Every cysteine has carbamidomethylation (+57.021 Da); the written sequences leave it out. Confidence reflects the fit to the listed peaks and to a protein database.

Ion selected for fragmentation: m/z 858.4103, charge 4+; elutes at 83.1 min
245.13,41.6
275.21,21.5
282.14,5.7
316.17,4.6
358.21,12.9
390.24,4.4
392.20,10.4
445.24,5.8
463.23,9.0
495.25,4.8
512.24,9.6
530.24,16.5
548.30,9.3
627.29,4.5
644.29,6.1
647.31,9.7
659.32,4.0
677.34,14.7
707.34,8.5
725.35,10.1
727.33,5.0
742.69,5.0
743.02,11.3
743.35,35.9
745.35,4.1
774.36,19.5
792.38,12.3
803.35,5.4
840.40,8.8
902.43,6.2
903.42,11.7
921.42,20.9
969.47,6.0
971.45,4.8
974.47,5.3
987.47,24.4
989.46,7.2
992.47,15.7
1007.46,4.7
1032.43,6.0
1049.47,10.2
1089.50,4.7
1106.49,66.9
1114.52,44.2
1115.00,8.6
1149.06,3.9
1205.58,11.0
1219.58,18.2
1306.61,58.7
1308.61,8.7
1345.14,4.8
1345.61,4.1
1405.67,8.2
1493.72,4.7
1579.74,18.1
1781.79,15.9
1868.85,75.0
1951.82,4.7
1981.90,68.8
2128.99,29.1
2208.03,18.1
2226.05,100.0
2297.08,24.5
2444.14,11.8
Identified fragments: 275.21 -> y2 +KK, 390.24 -> y3 +D, 548.30 -> y5 +SA, 677.34 -> y6 +E, 792.38 -> y7 +D, 921.42 -> y8 +E, 1049.47 -> y9 +Q, 1106.49 -> y10 +G, 1219.58 -> y11 +L, 1306.61 -> y12 +S, 1405.67 -> y13 +V, 1579.74 -> y15 +SS, 1781.79 -> y17 +SD, 1868.85 -> y18 +S, 1981.90 -> y19 +L, 2128.99 -> y20 +F, 2226.05 -> y21 +P, 742.69 -> y21^3+, 2297.08 -> y22 +A, 1149.06 -> y22^2+, 2444.14 -> y23 +F, 743.35 -> b7, 840.40 -> b8 +P, 987.47 -> b9 +F, 1205.58 -> b11 +FA, 774.36 -> y7-H2O, 903.42 -> y8-H2O, 1032.43 -> y9-NH3, 2208.03 -> y21-H2O, 725.35 -> b7-H2O, 969.47 -> b9-H2O, 245.13 -> int(PF), 316.17 -> int(FAP), 358.21 -> int(PFL), 392.20 -> int(PFF), 445.24 -> int(PFLS), 463.23 -> int(PFFA), 530.24 -> int(PTTTE), 647.31 -> int(PFLSSD), 743.02 -> y21^3+ iso1
Likeliest peptide: VNPTTTEPFFAPFLSSDSSVSLGQEDESADKK (confidence 0.99)
Modified residues: none
Elemental formula: C150H228N36O56
Mass error: +0.6 ppm
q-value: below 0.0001
Observed mass: 3429.612 Da
Stretches of unproven order: V1-E7, S16-D17, S28-A29

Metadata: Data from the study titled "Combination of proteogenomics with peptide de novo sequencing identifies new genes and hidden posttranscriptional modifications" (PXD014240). The sample derives from Sordaria macrospora. Sample details: strain: R19027 (wild type); genotype: wild type; genome: PRJNA391581; material: mycelium; time: 7 days; medium: BMM liquid medium; method: trypsin digestion, pH 8. Peptides were generated by digestion with trypsin.